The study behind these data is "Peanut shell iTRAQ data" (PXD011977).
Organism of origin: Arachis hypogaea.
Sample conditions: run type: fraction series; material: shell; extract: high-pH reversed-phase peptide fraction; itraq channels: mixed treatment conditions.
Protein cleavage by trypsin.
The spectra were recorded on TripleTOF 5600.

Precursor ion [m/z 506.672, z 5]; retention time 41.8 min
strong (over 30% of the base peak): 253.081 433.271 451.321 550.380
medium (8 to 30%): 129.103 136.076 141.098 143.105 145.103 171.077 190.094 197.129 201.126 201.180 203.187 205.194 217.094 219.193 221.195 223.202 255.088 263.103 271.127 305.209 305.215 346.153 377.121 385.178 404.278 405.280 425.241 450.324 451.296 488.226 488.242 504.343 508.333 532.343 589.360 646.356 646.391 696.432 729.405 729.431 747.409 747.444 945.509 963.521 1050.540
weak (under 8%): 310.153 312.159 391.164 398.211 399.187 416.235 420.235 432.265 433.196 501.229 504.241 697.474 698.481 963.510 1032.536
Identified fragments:
451.32  y_1
550.38  y_2
433.27  b_1
532.34  b_2
589.36  b_3
646.39  b_4
747.44  b_5
729.43  b_5-H2O
963.52  b_7-H2O
1050.54  b_8-H2O
405.28  a_1
504.34  a_2
391.16  internal GAFD
305.22  intact tag
What it could be:
#1 [iTRAQ8plex]-QVGGTFSSLGAFDTC[Carbamidomethyl]FVK[iTRAQ8plex], 90%
Mods: an iTRAQ 8-plex tag on the N-terminus, carbamidomethylation on C15 and an iTRAQ 8-plex tag on K18 | Explained intensity: 38%